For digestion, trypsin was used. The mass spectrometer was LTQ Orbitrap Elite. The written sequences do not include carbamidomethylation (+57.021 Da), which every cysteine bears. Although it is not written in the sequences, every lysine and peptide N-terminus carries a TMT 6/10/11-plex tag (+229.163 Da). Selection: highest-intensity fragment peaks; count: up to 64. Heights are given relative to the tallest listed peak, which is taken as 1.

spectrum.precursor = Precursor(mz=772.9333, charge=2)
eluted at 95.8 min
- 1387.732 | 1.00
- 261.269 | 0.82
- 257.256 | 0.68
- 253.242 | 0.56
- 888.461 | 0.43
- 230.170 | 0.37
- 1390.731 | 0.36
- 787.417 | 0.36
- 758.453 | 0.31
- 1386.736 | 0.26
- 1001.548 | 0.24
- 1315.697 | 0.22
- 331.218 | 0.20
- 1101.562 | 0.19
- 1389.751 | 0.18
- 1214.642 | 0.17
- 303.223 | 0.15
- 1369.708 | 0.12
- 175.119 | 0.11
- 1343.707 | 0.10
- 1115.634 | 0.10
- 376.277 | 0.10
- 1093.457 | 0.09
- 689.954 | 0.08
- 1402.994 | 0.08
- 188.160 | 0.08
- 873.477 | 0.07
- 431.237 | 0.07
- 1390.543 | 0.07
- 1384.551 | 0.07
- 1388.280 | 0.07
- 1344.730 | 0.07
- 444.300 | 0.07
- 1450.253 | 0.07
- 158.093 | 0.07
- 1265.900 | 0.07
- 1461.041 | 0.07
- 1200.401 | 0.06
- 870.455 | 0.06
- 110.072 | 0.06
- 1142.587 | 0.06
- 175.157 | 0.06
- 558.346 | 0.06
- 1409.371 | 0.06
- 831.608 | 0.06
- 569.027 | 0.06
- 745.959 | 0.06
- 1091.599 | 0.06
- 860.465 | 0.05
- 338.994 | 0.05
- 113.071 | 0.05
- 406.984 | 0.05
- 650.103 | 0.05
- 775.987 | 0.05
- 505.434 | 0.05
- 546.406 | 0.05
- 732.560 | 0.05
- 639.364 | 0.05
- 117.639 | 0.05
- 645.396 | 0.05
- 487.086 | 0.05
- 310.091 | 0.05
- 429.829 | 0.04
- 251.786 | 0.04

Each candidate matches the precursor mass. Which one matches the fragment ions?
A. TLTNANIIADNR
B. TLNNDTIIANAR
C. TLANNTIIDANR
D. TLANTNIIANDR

Final answer: B, TLNNDTIIANAR. b and y ions that find a matching peak: 5 for A, 12 for B, 5 for C and 5 for D.

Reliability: 0.99
Interpreted peaks:
* 158.093 = y1-NH3
* 175.119 = y1
* 230.170 = tag ion
* 303.223 = a1
* 331.218 = b1
* 431.237 = y4
* 444.300 = b2
* 558.346 = b3
* 758.453 = y7
* 787.417 = b5
* 860.465 = a6
* 870.455 = b6-H2O
* 873.477 = y8
* 888.461 = b6
* 1001.548 = b7
* 1101.562 = y10
* 1214.642 = y11